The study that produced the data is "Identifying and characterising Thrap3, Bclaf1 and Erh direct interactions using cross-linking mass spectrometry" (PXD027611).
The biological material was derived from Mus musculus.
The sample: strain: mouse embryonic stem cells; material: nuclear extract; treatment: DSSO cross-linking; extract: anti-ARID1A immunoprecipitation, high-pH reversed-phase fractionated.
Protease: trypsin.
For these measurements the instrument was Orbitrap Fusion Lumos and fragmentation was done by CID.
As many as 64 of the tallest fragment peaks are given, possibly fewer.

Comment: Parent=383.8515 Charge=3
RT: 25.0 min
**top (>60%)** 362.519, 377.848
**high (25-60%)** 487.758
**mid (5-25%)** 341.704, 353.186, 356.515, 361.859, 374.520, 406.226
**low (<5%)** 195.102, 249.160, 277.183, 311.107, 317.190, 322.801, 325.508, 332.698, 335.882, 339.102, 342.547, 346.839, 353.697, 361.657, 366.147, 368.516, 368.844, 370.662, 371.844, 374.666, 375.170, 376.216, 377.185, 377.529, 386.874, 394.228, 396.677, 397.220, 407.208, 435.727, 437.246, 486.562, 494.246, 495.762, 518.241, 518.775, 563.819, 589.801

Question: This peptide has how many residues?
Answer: The peptide has 8 residues.

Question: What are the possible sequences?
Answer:
1. [Formyl]-M[Oxidation]YEEHLKR | 90%

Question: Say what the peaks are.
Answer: 277.183 -> y4^2, 341.704 -> y5^2, 406.226 -> y6^2, 487.758 -> y7^2, 325.508 -> y7^3, 339.102 -> b2, 332.698 -> y5-H2O^2, 397.220 -> y6-H2O^2, 311.107 -> a2, 362.519 -> p-CH4SO^3, 377.848 -> p-H2O^3